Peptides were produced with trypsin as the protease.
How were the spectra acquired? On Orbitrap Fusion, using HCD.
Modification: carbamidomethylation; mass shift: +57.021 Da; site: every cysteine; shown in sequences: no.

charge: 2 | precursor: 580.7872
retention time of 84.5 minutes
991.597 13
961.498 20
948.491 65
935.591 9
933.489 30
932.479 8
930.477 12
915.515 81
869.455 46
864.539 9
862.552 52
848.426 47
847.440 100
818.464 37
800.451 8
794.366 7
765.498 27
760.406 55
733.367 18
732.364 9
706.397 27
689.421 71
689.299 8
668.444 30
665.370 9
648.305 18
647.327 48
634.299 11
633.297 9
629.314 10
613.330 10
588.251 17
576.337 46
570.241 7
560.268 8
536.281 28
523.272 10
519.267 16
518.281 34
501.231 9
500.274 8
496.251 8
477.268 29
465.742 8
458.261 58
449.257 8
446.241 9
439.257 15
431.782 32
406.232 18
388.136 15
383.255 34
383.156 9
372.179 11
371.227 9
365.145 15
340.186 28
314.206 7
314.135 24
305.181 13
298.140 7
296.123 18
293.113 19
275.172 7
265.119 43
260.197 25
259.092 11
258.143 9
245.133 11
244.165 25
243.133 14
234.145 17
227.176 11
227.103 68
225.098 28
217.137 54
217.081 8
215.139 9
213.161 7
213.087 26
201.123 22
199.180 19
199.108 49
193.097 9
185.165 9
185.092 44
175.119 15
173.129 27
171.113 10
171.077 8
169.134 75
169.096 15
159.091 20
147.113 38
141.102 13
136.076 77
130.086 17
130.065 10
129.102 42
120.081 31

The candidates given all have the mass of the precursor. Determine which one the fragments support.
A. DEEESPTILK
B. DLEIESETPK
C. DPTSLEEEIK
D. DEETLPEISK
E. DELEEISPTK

The answer is DPTSLEEEIK, option C. Matching b and y ions: 3 for A, 3 for B, 10 for C, 4 for D and 2 for E.

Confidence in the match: secure, 99%
Ions assigned: y1 (147.113), y2 (260.197), y4 (518.281), y5 (647.327), y6 (760.406), y7 (847.440), y8 (948.491), y9(2+) (523.272), b2 (213.087), b3 (314.135), y1-18 (129.102), y1-17 (130.086), y3-18 (371.227), y4-18 (500.274), y5-18 (629.314), y8-18 (930.477), y8-18(2+) (465.742), b3-18 (296.123), b4-18 (383.156), a2 (185.092), int(LEE) (372.179), int(EEE) (388.136)
Probably co-isolated: LMPEIVATASK (2+, m/z 580.32): y2 (234.145), b2 (245.133), y3 (305.181), y4 (406.232), y5 (477.268), y6 (576.337), y7 (689.421), y8 (818.464), y9 (915.515)